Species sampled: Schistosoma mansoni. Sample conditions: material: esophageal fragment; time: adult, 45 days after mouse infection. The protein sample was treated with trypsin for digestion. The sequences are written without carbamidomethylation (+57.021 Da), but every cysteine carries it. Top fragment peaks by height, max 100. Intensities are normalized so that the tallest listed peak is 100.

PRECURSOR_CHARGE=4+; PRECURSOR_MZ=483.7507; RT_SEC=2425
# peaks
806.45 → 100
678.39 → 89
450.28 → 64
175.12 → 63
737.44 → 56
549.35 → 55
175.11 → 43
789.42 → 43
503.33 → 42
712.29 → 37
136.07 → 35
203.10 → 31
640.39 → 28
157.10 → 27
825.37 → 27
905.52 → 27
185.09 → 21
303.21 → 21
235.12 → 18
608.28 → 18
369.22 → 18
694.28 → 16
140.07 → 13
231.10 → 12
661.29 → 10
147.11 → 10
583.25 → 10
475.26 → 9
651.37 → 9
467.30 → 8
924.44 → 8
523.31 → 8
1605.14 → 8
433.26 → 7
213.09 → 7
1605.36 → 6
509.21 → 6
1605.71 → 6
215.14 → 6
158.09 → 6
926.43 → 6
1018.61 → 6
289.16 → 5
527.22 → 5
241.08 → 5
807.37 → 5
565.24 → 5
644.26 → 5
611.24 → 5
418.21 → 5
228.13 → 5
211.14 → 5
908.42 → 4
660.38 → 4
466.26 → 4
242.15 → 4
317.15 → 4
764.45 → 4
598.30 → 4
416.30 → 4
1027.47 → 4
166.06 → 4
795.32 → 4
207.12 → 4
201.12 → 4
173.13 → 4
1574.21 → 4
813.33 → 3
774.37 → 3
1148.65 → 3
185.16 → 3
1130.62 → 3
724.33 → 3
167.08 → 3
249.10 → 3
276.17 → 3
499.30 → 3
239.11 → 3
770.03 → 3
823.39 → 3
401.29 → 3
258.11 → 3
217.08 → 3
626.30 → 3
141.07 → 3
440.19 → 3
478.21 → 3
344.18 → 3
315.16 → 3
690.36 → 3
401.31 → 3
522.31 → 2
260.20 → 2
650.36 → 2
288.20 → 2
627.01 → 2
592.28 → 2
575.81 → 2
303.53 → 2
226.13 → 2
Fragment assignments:
- 806.45: y6
- 678.39: y5
- 450.28: y3
- 175.12: y1
- 549.35: y4
- 175.11: a2
- 789.42: y6-NH3
- 203.10: b2
- 905.52: y7
- 185.09: b2-H2O
- 303.21: y2
- 231.10: internal-TE
- 433.26: y3-NH3
- 213.09: internal-TE-H2O
- 158.09: y1-NH3
- 1018.61: y8
- 228.13: internal-VQ
- 660.38: y5-H2O
- 1027.47: b9
- 1130.62: y9-NH3
- 276.17: internal-FK
- 239.11: internal-HT
- 258.11: internal-QE
- 217.08: internal-TD
- 344.18: internal-TEI
Proposed peptide: TTTDQHTEIVQEVFKR [0.99]
Elemental formula: C83H134N24O29 | Precursor mass error: -0.6 ppm | Backbone bonds with an ion: 9 of 15 | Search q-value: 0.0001 | Stretches of unproven order: T3-E8